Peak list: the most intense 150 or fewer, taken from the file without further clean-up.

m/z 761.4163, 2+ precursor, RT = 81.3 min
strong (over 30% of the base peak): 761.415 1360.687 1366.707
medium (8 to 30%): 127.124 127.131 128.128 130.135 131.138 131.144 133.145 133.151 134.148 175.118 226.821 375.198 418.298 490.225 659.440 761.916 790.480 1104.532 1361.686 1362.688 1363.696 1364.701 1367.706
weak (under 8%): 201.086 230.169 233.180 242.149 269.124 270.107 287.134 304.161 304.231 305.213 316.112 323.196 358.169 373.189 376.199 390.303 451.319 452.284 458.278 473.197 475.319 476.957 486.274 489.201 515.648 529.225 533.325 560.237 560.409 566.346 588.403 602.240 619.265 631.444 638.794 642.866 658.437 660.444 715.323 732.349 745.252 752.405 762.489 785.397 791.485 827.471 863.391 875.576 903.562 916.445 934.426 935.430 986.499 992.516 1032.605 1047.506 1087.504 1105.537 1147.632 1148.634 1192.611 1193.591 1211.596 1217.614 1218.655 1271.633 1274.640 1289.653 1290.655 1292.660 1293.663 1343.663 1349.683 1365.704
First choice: (tmtpro)-IGLAMIEDAER
Match confidence: 0.99
Runners-up: none in contention
Monoisotopic mass: 1520.8193 Da
Bonds covered: 10 of 10
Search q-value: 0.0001
Source protein: cysteine synthase (Bd1710, Q6MMC6)
Location: 47-57
Assignments: 175.118 -> y1 +R; 304.161 -> y2 +E; 375.198 -> y3 +A; 490.225 -> y4 +D; 619.265 -> y5 +E; 732.349 -> y6 +I; 863.391 -> y7 +M; 934.426 -> y8 +A; 1047.506 -> y9 +L; 1104.532 -> y10 +G; 418.298 -> b1 +(tmtpro)-I; 475.319 -> b2 +G; 588.403 -> b3 +L; 659.440 -> b4 +A; 790.480 -> b5 +M; 903.562 -> b6 +I; 1032.605 -> b7 +E; 1147.632 -> b8 +D; 287.134 -> y2-NH3; 358.169 -> y3-NH3; 473.197 -> y4-NH3; 602.240 -> y5-NH3; 715.323 -> y6-NH3; 1087.504 -> y10-NH3; 390.303 -> a1; 560.409 -> a3; 631.444 -> a4; 762.489 -> a5; 752.405 -> precursor-H2O 2+; 761.415 -> precursor 2+; 201.086 -> AE internal; 242.149 -> GLA internal; 316.112 -> EDA internal; 373.189 -> GLAM internal; 489.201 -> MIED internal; 305.213 -> cleaved tag; 127.124 -> reporter ion; 127.131 -> reporter ion; 128.128 -> reporter ion; 130.135 -> reporter ion; 131.138 -> reporter ion; 131.144 -> reporter ion; 133.145 -> reporter ion; 133.151 -> reporter ion; 134.148 -> reporter ion; 376.199 -> y3 13C; 660.444 -> b4 13C; 761.916 -> precursor 2+ 13C; 791.485 -> b5 13C; 935.430 -> y8 13C; 1105.537 -> y10 13C; 1148.634 -> b8 13C

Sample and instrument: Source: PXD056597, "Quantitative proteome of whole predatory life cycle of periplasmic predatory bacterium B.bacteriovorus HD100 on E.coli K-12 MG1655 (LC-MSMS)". The biological material was derived from Bdellovibrio bacteriovorus HD100. The sample: strain: HD100 and K-12 MG1655; material: cell pellet; genotype: wild type; medium: Ca/HEPES buffer. Enzymatic digestion was performed using trypsin. Acquisition was done on Orbitrap Fusion Lumos.